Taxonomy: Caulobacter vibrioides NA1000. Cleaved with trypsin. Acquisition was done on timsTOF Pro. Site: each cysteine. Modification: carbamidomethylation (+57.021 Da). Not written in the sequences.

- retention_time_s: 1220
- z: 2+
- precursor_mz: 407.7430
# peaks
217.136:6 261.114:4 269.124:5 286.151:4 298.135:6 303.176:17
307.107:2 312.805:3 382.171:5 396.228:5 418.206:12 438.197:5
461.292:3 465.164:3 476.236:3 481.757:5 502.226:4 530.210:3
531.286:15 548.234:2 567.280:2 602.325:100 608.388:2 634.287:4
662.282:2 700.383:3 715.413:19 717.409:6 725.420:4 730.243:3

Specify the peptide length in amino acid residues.
7 residues.

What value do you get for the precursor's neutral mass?
It is 813.471 Da, since (m/z − 1.00728) × 2 gives that value.

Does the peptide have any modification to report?
No.

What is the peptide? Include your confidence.
VLAIDQR
How sure: high, 99%

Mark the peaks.
286.15 y2-NH3, 303.18 y2, 418.21 y3, 531.29 y4, 602.33 y5, 715.41 y6

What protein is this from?
Alpha/beta hydrolase superfamily protein (CCNA_00360, A0A0H3C6M5), residues 61 to 67.

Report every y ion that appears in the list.
y2, y3, y4, y5 and y6.

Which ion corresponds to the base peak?
It is y5 at m/z 602.325: the last 5 residues (AIDQR), charge 1+.